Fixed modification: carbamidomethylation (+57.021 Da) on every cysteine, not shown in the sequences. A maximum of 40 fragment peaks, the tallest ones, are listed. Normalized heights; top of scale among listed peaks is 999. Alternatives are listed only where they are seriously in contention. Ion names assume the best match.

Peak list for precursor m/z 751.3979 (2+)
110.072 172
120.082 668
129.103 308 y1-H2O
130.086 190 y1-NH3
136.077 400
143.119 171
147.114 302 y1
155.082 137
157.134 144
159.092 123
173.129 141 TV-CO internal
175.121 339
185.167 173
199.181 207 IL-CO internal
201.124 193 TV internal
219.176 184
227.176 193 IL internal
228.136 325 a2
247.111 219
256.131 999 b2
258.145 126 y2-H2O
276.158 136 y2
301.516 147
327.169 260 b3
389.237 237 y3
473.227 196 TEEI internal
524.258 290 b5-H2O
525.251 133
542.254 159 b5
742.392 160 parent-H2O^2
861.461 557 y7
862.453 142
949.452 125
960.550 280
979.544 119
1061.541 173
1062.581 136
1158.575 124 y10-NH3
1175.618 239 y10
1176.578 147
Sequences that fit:
- [Formyl]-NLANTVTEEILEK (prob. 90%)
Calculated monoisotopic mass: 1500.7672 Da
Cleavages seen: 7 of 12
Protein's organism: Homo sapiens
Observed mass: 1500.781 Da

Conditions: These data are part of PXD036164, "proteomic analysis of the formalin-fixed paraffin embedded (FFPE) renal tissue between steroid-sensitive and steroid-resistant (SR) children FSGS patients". Organism of origin: Homo sapiens. Experimental condition: material: kidney biopsy, formalin-fixed paraffin-embedded; clinical group: focal segmental glomerulosclerosis (children). Protease used: trypsin. Data were collected with HCD fragmentation on Q Exactive HF.